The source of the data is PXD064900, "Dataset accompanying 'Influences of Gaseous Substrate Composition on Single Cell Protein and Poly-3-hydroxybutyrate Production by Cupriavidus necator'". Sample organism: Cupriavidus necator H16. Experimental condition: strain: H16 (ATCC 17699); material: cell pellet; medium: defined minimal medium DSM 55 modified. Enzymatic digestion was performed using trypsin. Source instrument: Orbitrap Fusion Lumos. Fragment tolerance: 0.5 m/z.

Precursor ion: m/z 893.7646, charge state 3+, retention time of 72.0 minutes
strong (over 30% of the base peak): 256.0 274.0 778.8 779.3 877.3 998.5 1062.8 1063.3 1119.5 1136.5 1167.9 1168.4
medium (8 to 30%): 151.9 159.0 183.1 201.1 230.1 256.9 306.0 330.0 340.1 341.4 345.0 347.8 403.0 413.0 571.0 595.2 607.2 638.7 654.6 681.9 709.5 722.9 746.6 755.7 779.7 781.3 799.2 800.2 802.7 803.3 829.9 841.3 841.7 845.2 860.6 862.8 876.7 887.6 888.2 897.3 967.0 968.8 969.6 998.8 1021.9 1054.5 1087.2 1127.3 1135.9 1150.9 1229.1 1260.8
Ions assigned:
841.7	y15 2+
877.3	y16 2+
998.8	y18 2+
1063.3	y19 2+
1119.5	y20 2+
1167.9	y21 2+
779.3	y21 3+
159.0	b2
274.0	b3
345.0	b4
256.0	b3-H2O
781.3	b8-NH3
Best hit: GTDAPIENEAGNGLKNDRYTVAM[+15.9949]AR (prob. 90%)
PTMs: oxidation on M23 | Calculated mass: 2678.2718 Da | Backbone bonds with an ion: 8 of 24 | Precursor neutral mass: 2678.272 Da | Order not shown by the fragments: G1-T2, N8-E9, G11-R25